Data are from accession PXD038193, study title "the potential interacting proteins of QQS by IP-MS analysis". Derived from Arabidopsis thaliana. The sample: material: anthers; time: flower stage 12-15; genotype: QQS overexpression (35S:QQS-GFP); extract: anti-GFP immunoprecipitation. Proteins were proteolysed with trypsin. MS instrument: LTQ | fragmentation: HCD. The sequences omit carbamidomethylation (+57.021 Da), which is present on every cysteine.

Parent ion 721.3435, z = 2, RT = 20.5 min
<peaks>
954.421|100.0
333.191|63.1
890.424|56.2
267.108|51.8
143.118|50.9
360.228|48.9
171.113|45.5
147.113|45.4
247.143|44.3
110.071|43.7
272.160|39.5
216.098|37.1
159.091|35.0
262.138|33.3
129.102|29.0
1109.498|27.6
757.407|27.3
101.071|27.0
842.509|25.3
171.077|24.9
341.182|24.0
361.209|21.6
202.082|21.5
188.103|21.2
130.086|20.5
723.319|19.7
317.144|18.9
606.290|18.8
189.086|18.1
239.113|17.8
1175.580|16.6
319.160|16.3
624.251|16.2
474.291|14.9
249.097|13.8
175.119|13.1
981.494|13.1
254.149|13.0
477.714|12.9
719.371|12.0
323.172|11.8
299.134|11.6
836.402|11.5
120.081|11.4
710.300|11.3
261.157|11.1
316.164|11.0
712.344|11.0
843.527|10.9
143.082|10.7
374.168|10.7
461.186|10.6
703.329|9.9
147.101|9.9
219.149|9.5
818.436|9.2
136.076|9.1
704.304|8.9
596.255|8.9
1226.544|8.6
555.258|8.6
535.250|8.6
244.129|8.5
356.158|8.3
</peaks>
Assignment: HEGHYVIASDWK
How sure: 99%
Runners-up: n/a
Intensity explained: 41%
Bonds covered: 8 of 11
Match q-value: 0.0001
From protein: GDP-mannose 3,5-epimerase (At5g28840, Q93VR3)
Residues: 49-60
Protein's organism: Arabidopsis thaliana
Observed mass: 1440.672 Da
Interpreted peaks:
<peaks>
954.421|100.0 [unassigned]
333.191|63.1 [y2]
890.424|56.2 [unassigned]
267.108|51.8 [b2]
143.118|50.9 [unassigned]
360.228|48.9 [unassigned]
171.113|45.5 [unassigned]
147.113|45.4 [y1]
247.143|44.3 [unassigned]
110.071|43.7 [imm. H]
272.160|39.5 [IAS internal]
216.098|37.1 [unassigned]
159.091|35.0 [imm. W]
262.138|33.3 [unassigned]
129.102|29.0 [y1-H2O]
1109.498|27.6 [b10]
757.407|27.3 [unassigned]
101.071|27.0 [unassigned]
842.509|25.3 [unassigned]
171.077|24.9 [unassigned]
341.182|24.0 [unassigned]
361.209|21.6 [unassigned]
202.082|21.5 [unassigned]
188.103|21.2 [unassigned]
130.086|20.5 [y1-NH3]
723.319|19.7 [b6]
317.144|18.9 [unassigned]
606.290|18.8 [y5]
189.086|18.1 [unassigned]
239.113|17.8 [a2]
1175.580|16.6 [y10]
319.160|16.3 [unassigned]
624.251|16.2 [b5]
474.291|14.9 [unassigned]
249.097|13.8 [b2-H2O]
175.119|13.1 [unassigned]
981.494|13.1 [y8]
254.149|13.0 [IAS-H2O internal]
477.714|12.9 [unassigned]
719.371|12.0 [y6]
323.172|11.8 [unassigned]
299.134|11.6 [unassigned]
836.402|11.5 [b7]
120.081|11.4 [unassigned]
710.300|11.3 [unassigned]
261.157|11.1 [unassigned]
316.164|11.0 [y2-NH3]
712.344|11.0 [p-H2O 2+]
843.527|10.9 [unassigned]
143.082|10.7 [unassigned]
374.168|10.7 [unassigned]
461.186|10.6 [b4]
703.329|9.9 [unassigned]
147.101|9.9 [unassigned]
219.149|9.5 [unassigned]
818.436|9.2 [y7]
136.076|9.1 [imm. Y]
704.304|8.9 [unassigned]
596.255|8.9 [a5]
1226.544|8.6 [unassigned]
555.258|8.6 [b10 2+]
535.250|8.6 [y4]
244.129|8.5 [unassigned]
356.158|8.3 [unassigned]
</peaks>